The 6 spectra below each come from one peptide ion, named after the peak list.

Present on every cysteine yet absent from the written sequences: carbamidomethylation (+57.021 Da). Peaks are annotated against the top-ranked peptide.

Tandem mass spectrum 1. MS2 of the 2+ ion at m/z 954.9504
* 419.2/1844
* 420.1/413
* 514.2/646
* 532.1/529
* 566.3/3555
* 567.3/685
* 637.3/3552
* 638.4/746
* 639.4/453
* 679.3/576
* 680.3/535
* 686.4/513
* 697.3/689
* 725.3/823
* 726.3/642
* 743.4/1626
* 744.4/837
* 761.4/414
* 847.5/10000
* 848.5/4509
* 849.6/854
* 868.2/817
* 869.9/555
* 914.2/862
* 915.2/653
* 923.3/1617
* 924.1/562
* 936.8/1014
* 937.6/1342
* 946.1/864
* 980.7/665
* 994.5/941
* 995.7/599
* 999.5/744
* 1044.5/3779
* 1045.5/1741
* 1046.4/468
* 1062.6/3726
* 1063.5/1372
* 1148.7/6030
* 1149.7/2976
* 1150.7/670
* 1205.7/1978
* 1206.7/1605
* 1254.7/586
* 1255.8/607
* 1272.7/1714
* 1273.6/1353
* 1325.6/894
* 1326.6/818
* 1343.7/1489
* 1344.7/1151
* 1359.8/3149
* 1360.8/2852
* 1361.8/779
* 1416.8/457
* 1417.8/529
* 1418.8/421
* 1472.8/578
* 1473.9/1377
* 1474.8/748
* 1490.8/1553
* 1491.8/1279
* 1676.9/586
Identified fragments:
566.3 y5
637.3 y6 +A
847.5 y8 +PL
994.5 y9 +F
1148.7 y11 +PG
1205.7 y12 +G
1359.8 y14 +PG
1416.8 y15 +G
1473.9 y16 +G
868.2 y19++ +GGM[+15.9949]
761.4 b10
1062.6 b13 +PGF
1272.7 b15 +PL
1343.7 b16 +A
1490.8 b17 +F
532.1 b7-H2O
686.4 b9-H2O
743.4 b10-H2O
1044.5 b13-H2O
1254.7 b15-H2O
1325.6 b16-H2O
1472.8 b17-H2O
419.2 y4 or b5-NH3
946.1 precursor-H2O++
567.3 y5 isotope
638.4 y6 isotope
744.4 b10-H2O isotope
848.5 y8 isotope
995.7 y9 isotope
1045.5 b13-H2O isotope
1063.5 b13 isotope
1149.7 y11 isotope
1206.7 y12 isotope
1273.6 b15 isotope
1326.6 b16-H2O isotope
1344.7 b16 isotope
1360.8 y14 isotope
1474.8 y16 isotope
1491.8 b17 isotope
Best candidate: SSGGM[+15.9949]GGPGGPGFPLAFGQSK 99%
Mass error: +1.4 ppm
Bond coverage: 11 of 20
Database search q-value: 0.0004

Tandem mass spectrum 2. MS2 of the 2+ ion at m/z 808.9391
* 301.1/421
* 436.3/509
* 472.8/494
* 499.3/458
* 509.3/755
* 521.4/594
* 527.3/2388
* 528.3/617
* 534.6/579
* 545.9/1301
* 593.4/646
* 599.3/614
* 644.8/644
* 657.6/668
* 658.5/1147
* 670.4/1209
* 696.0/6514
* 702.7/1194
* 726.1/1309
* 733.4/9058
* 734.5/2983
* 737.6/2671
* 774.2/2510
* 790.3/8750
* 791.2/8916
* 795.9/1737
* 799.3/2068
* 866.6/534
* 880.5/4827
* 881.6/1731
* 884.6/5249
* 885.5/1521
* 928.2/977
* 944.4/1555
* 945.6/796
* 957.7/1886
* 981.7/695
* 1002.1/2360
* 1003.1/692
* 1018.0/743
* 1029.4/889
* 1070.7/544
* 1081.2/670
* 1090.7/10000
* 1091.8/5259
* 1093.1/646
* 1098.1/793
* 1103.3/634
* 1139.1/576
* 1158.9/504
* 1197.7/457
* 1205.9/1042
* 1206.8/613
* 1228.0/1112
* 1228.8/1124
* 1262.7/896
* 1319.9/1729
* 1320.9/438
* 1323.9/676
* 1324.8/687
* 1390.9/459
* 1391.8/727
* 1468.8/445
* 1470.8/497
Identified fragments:
521.4 y4
733.4 y6 +PD
880.5 y7 +F
1090.7 y9 +PI
545.9 y9++
1262.7 y11 +GD
1319.9 y12 +G
1390.9 y13 +A
696.0 y13++
527.3 b6
737.6 b8 +PI
884.6 b9 +F
981.7 b10 +P
1470.8 b14
509.3 b6-H2O
866.6 b9-H2O
499.3 a6
528.3 b6 isotope
734.5 y6 isotope
881.6 y7 isotope
885.5 b9 isotope
1091.8 y9 isotope
1320.9 y12 isotope
Best candidate: LLAGGDPIFPDNLFK 99%
Mass error: +1.6 ppm
Bond coverage: 9 of 14
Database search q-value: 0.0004

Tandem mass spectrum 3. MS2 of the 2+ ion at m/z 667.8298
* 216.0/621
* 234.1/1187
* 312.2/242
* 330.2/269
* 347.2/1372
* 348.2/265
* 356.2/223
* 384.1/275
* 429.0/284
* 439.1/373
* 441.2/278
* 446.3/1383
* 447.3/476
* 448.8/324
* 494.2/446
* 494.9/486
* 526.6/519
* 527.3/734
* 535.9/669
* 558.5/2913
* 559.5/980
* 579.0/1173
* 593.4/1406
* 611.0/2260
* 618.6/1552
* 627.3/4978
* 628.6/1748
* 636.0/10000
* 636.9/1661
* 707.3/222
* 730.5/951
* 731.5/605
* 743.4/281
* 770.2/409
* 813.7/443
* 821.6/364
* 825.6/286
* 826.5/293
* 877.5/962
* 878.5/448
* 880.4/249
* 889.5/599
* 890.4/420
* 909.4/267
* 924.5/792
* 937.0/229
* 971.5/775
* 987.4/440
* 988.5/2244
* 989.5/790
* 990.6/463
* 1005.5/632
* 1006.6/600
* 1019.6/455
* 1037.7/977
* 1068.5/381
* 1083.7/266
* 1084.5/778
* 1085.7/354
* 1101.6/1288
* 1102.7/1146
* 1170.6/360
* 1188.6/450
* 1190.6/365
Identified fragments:
234.1 y2 +SK
347.2 y3 +I
446.3 y4 +V
593.4 y5 +F
730.5 y6 +H
877.5 y7 +M[+15.9949]
1005.5 y8 +Q
611.0 y10++ +SQ
889.5 b7
988.5 b8 +V
1101.6 b9 +I
1188.6 b10 +S
558.5 y9-H2O++
312.2 b3-H2O
441.2 b4-NH3
971.5 b8-NH3
1084.5 b9-NH3
1170.6 b10-H2O
447.3 y4 isotope
878.5 y7 isotope
890.4 b7 isotope
989.5 b8 isotope
1085.7 b9-NH3 isotope
Best candidate: NSQQM[+15.9949]HFVISK 99%
Mass error: +0.1 ppm
Bond coverage: 9 of 10
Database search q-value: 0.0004

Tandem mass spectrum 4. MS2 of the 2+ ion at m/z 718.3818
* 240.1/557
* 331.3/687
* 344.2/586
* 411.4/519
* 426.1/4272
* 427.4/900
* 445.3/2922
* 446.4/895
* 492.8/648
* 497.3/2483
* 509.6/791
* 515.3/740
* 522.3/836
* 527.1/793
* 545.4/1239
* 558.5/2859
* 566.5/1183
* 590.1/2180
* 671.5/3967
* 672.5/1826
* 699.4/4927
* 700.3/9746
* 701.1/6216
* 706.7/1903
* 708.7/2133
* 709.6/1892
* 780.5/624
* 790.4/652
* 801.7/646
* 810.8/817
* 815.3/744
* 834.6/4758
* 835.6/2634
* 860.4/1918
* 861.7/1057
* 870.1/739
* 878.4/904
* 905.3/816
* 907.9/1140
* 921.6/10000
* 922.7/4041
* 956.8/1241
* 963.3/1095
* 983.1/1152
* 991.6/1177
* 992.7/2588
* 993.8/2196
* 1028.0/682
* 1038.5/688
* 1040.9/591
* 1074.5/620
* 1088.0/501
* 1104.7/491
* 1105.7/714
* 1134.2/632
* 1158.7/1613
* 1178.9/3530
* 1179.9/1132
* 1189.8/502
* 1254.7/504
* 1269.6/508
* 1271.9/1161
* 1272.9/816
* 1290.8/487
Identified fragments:
331.3 y3 +AIK
445.3 y4 +N
558.5 y5 +L
671.5 y6 +I
834.6 y7 +Y
921.6 y8 +S
992.7 y9 +A
1178.9 y10 +W
590.1 y10++
515.3 b4
878.4 b7 +SYI
991.6 b8 +L
1105.7 b9 +N
240.1 b2-H2O
426.1 b3-H2O
497.3 b4-H2O
860.4 b7-H2O
1158.7 b10-H2O
446.4 y4 isotope
672.5 y6 isotope
835.6 y7 isotope
922.7 y8 isotope
1179.9 y10 isotope
Best candidate: EQWASYILNAIK 99%
Mass error: -1.2 ppm
Bond coverage: 8 of 11
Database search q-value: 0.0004

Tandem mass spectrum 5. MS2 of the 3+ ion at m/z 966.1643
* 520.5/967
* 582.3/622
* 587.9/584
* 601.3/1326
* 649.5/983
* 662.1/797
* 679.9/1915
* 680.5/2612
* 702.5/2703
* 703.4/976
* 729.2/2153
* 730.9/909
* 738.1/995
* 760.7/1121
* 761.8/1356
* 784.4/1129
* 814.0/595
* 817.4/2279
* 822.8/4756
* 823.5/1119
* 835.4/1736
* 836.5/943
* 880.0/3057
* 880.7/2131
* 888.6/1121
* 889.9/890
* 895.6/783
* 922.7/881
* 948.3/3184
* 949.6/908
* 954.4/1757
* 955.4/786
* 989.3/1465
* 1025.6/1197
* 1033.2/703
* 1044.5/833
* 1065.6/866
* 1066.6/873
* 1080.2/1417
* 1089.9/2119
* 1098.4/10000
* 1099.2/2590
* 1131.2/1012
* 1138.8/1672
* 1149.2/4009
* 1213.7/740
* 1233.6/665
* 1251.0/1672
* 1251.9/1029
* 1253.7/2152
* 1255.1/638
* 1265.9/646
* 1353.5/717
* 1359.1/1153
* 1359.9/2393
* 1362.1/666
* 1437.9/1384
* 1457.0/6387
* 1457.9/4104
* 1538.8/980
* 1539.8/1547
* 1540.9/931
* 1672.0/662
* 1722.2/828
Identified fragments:
760.7 y8
817.4 y9 +G
587.9 y12++ +PIF
679.9 y14++ +PS
822.8 y17++ +PST
880.0 y18++ +D
1098.4 y22++
1251.0 y25++ +GFT
601.3 b6
702.5 b7 +T
1025.6 b10 +PPE
1138.8 b11 +L
1253.7 b12 +D
1437.9 b14 +PS
1538.8 b15 +T
1362.1 b28++
Best candidate: EAPVGFTPPELDPSTPSPIFGGSTGGLLR 90%
Mass error: +1.9 ppm
Bond coverage: 12 of 28
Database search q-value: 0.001

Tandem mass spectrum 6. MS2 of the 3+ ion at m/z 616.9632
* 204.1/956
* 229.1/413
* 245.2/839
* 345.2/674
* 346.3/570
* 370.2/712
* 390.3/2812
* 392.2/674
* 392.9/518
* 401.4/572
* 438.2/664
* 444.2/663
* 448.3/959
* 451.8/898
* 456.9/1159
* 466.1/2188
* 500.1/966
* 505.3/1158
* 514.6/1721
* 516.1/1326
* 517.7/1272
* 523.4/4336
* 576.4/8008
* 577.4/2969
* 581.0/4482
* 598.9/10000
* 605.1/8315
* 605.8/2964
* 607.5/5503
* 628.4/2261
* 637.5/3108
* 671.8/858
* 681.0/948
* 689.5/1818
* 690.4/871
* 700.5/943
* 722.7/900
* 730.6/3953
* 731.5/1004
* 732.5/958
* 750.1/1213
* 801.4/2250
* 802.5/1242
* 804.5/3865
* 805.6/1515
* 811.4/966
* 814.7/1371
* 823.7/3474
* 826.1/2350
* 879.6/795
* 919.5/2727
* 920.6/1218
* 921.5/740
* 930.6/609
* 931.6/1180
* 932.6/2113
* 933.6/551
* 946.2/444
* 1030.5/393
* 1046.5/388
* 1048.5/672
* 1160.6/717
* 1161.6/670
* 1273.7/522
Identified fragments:
204.1 y2 +GK
390.3 y3 +W
576.4 y4 +W
689.5 y5 +L
345.2 y5++
804.5 y6 +D
919.5 y7 +D
1048.5 y8 +E
826.1 y13++
700.5 b6
801.4 b7 +T
401.4 b7++
930.6 b8 +E
466.1 b8++
523.4 b9++ +D
1160.6 b10 +D
581.0 b10++
1273.7 b11 +L
637.5 b11++
730.6 b12++ +W
823.7 b13++ +W
1030.5 y8-H2O
392.2 b7-H2O++
456.9 b8-H2O++
628.4 b11-H2O++
577.4 y4 isotope
802.5 b7 isotope
805.6 y6 isotope
920.6 y7 isotope
Best candidate: VVRDETTEDDLWWGK 99%
Mass error: -0.7 ppm
Bond coverage: 9 of 14
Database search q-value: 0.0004

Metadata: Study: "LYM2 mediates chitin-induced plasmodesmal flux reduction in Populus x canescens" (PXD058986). The sample was prepared from Populus tremula x Populus alba. Enzyme used for proteolysis: trypsin. The instrument was LTQ Orbitrap Velos. MS2 resolution: low (0.5 m/z tolerance).